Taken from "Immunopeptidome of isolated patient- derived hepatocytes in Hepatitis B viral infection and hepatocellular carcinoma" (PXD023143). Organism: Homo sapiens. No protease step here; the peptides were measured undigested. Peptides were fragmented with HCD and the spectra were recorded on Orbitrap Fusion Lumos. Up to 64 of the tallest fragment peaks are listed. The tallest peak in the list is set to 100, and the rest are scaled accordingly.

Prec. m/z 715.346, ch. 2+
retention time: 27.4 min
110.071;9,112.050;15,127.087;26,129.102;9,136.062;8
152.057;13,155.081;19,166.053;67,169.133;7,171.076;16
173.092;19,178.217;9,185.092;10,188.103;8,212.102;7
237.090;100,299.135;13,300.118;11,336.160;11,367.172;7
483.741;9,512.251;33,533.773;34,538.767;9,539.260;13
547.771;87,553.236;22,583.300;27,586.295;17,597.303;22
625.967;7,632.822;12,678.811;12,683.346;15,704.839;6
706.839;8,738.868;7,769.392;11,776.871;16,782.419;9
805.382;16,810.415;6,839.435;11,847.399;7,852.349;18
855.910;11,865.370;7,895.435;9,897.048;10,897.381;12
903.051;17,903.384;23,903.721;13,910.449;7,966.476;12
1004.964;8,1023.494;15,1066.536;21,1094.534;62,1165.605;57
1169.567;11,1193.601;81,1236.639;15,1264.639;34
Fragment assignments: y1 (166.053) | y2 (237.090) | y3 (336.160) | y10 (847.399) | b2 (185.092) | b6 (583.300) | b10 (895.435) | b11 (966.476) | b11 2+ (483.741) | b12 (1023.494) | b12 2+ (512.251) | b13 (1094.534) | b13 2+ (547.771) | b14 (1193.601) | b14 2+ (597.303) | b15 (1264.639) | b15 2+ (632.822) | y2-CH4SO (173.092) | b13-H2O 2+ (538.767) | b13-NH3 2+ (539.260) | a13 (1066.536) | a14 (1165.605) | a15 (1236.639) | prec-CH4SO 2+ (683.346) | prec-NH3 2+ (706.839)
Peptide candidates: {"PSGNARPTGGAGAVAM(+15.99)": "99%"}
Modified residues: oxidation on M16 | Molecular formula: C57H96N20O21S | Precursor neutral mass: 1428.677 Da | Stretches of unproven order: P1-S2, G3-R6, P7-G10